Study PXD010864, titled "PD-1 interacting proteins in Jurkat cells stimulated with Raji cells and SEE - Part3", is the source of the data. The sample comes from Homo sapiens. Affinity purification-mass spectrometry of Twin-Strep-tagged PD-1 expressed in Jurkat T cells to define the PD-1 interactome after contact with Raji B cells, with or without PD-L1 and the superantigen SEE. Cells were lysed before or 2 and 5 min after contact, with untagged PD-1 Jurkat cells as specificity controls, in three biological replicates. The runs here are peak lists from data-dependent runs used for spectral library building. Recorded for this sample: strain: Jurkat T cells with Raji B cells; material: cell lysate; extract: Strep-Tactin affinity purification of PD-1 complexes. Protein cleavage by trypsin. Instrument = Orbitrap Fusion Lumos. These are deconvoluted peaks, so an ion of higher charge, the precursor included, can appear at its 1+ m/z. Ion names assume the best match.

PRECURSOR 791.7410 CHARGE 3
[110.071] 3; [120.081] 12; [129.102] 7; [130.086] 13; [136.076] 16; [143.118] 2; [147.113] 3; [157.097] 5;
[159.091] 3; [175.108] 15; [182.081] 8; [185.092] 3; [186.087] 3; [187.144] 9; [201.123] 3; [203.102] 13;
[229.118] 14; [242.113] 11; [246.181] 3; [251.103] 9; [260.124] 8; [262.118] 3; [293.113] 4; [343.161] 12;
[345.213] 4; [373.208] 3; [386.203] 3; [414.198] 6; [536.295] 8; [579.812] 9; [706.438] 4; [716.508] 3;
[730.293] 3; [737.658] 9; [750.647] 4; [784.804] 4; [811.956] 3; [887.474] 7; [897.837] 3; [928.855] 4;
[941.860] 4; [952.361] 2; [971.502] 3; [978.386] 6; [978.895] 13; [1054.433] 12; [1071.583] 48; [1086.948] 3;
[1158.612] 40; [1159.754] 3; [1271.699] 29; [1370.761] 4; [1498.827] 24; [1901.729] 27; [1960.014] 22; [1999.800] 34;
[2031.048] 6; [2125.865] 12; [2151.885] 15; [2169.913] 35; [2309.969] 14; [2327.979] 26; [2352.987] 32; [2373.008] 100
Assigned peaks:
y1: 147.11
y2: 246.18
y9: 1071.58
y9++: 536.30
y10: 1158.61
y10++: 579.81
y11: 1271.70
y12: 1370.76
y14: 1498.83
y16++: 887.47
y18: 1960.01
y19: 2031.05
b2: 229.12
b3: 343.16
b4: 414.20
y1-H2O: 129.10
y1-NH3: 130.09
y18-H2O++: 971.50
a2: 201.12
a4: 386.20
Imm-H: 110.07
Imm-F: 120.08
Imm-Y: 136.08
Call: LDNAS(fo)AFQGAVISPHYDSLLVK (fairly high)
Mods: formylation on S5
Explained intensity: 38%
Cleavages seen: 11 of 21
Taxon: Homo sapiens
Observed mass: 2372.201 Da
Order not fixed by the main ion series: L1-D2, S5-A6, F7-Q8, G9-A10, P14-L20